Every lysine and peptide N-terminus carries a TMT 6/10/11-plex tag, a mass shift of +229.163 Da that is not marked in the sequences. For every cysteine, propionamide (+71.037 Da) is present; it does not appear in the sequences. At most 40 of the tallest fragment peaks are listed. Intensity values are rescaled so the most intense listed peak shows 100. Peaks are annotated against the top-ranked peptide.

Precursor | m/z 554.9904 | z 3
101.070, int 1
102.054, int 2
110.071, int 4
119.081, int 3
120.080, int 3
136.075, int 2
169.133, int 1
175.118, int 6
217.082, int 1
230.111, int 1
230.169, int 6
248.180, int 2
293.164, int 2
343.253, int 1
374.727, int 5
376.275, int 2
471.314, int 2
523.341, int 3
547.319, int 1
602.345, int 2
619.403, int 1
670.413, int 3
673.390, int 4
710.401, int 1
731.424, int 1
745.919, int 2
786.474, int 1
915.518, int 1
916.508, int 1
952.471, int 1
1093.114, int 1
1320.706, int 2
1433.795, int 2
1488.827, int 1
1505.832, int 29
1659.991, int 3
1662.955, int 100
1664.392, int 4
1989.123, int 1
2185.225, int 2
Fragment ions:
ion	m/z
y1	175.12
y3	619.40
y4++	374.73
y9	1320.71
b1	343.25
b2	471.31
b3	602.35
b4	673.39
b5	786.47
b6	915.52
b9	1488.83
y4-NH3	731.42
prec	1662.96
Q immonium	101.07
E immonium	102.05
cleaved tag	230.17
Peptide matches:
  LQMAIEESKR, probability 90%
Mods: only the fixed ones
Chemical formula: C66[13C]8H129N17[15N]2O21S
Calculated monoisotopic mass: 1661.9540 Da
Mass error: -2.8 ppm
Intensity explained: 64%
Cleavages seen: 8 of 9
Protein's organism: Mus musculus
Order not shown by the fragments: S8-K9

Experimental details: The sample was taken from Mus musculus. Myelin purified from brain by sucrose gradient; acetone precipitation, DTT reduction, acrylamide alkylation, trypsin digestion, TMTsixplex labelling, OFFGEL fractionation (12 fractions), StageTip desalting; Easy-nLC C18 60 min gradient, Orbitrap Velos HCD top10. Recorded for this sample: material: brain myelin; mixed conditions: wild type and FA2H knockout at 6, 13 and 17 months. Digestion enzyme: trypsin. Measurements were performed with LTQ Orbitrap Velos as the instrument. Fragment peaks have been charge-reduced to 1+ wherever their charge could be determined.